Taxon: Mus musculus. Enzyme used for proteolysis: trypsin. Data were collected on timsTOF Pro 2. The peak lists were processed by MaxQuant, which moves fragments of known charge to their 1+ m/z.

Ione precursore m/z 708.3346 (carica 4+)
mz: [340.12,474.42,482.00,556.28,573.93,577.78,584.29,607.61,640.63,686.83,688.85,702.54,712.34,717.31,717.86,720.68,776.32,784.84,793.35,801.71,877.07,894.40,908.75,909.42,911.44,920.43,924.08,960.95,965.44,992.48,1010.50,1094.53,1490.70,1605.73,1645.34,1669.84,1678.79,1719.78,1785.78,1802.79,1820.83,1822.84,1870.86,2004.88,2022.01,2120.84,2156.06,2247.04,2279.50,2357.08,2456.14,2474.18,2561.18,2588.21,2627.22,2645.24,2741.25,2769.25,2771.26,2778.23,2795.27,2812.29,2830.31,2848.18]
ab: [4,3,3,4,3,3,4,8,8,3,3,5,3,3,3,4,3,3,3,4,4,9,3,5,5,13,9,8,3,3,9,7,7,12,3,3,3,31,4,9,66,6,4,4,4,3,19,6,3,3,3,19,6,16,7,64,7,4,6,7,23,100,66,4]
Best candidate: ANGNARPETVTNDDEEALDEETKRR (0.90)
Mods: none; Molecular formula: C112H184N38O48; Calculated mass: 2829.3125 Da; Error: -1.1 ppm; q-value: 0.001; Source protein: RNA-binding protein 25 (Rbm25, B2RY56); Measured neutral mass: 2829.309 Da
Peak identities: 1490.70: y12; 1605.73: y13; 1719.78: y14; 573.93: y14+++; 1820.83: y15; 607.61: y15+++; 640.63: y16+++; 2247.04: y19; 801.71: y20+++; 2474.18: y21; 2588.21: y22; 2645.24: y23; 920.43: y24+++; 584.29: b6; 911.44: b9; 1010.50: b10; 556.28: b11++; 1802.79: y15-H2O; 2456.14: y21-H2O; 2627.22: y23-H2O; 2741.25: y24-H2O; 340.12: b4-NH3; 793.35: b8-NH3; 894.40: b9-NH3; 992.48: b10-H2O; 1094.53: b11-NH3; 2830.31: p